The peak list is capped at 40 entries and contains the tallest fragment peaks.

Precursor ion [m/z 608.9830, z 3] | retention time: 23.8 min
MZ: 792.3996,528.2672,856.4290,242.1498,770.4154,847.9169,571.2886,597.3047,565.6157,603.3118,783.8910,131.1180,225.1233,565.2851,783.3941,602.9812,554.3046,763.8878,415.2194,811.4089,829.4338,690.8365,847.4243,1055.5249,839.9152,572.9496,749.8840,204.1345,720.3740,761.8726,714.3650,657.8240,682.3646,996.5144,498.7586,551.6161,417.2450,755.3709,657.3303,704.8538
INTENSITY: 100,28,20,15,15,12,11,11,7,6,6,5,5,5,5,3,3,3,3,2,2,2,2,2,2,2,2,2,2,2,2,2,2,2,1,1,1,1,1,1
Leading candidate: IQGSLRDPEFQHNVGK
Chance of being right: 0.99
Elemental formula: C79H125N25O25
Matched intensity: 87%
Cleavages seen: 12 of 15
Precursor neutral mass: 1823.927 Da
Residues the ladder does not order: L5-D7, P8-E9
Fragment assignments: 792.3996 y14²⁺; 528.2672 y9²⁺; 856.4290 y15²⁺; 242.1498 b2; 770.4154 b7; 847.9169 y15-NH3²⁺; 571.2886 y15³⁺; 603.3118 prec-NH3³⁺; 783.8910 y14-NH3²⁺; 225.1233 b2-NH3; 783.3941 y14-H2O²⁺; 602.9812 prec-H2O³⁺; 554.3046 y5; 763.8878 y13²⁺; 415.2194 y7²⁺; 811.4089 b14²⁺; 829.4338 y7; 847.4243 y15-H2O²⁺; 1055.5249 y9; 839.9152 b15²⁺; 204.1345 y2; 720.3740 y12²⁺; 761.8726 b13²⁺; 682.3646 y6; 996.5144 b9; 498.7586 b9²⁺; 417.2450 y4; 755.3709 y13-NH3²⁺; 704.8538 b12²⁺

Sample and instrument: Fragmentation by HCD. Material: synthetic peptides.